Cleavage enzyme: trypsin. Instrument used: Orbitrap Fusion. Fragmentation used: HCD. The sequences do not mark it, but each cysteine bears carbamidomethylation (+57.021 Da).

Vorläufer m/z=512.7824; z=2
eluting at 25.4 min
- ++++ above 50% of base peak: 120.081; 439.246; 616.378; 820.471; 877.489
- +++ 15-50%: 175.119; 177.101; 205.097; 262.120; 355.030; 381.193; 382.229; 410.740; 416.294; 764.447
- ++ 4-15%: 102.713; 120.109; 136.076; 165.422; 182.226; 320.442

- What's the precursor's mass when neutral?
  By the relation M = (m/z − 1.00728) × 2, M is 1023.550 Da.

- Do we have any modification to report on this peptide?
  No, there is none to report.

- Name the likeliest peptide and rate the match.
    FGGFAELKR 99%

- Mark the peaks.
  120.081 [immonium F], 175.119 [y1], 177.101 [a2], 205.097 [b2], 262.120 [b3], 382.229 [y6^2+], 410.740 [y7^2+], 416.294 [y3], 439.246 [y8^2+], 616.378 [y5], 820.471 [y7], 877.489 [y8]